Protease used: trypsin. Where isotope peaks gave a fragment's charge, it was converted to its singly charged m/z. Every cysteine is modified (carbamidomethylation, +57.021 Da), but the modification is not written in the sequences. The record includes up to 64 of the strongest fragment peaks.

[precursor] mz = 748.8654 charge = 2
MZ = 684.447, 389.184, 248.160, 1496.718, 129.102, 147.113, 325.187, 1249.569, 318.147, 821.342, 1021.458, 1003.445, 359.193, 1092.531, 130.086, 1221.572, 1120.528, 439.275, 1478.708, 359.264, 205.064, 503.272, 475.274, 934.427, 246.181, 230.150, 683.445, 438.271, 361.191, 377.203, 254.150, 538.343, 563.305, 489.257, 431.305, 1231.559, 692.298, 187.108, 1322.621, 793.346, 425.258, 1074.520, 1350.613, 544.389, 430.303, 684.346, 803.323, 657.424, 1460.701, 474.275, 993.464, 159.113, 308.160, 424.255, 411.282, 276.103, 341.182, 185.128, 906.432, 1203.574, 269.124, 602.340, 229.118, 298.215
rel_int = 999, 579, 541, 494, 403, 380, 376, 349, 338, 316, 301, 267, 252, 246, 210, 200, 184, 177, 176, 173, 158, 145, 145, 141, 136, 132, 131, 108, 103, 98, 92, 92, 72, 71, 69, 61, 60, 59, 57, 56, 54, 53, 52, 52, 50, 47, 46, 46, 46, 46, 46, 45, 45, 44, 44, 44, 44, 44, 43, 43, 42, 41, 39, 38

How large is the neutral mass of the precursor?
M = (m/z − 1.00728) × 2 = 1495.716 Da.

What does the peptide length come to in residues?
Peptide length = 12 residues.

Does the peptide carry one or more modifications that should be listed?
Nope.

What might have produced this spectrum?
EREYNELSVETK (0.99)

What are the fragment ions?
248.16 y2
1496.72 prec
129.10 y1-H2O
147.11 y1
1249.57 b10
821.34 b6
1021.46 b8
1003.45 b8-H2O
359.19 y3-H2O
1092.53 a9
130.09 y1-NH3
1221.57 a10
1120.53 b9
934.43 b7
230.15 y2-H2O
377.20 y3
563.31 y5
1231.56 b10-H2O
692.30 b5
1322.62 a11
793.35 a6
1350.61 b11
684.35 y11^2+
993.46 a8
906.43 a7
269.12 b2-NH3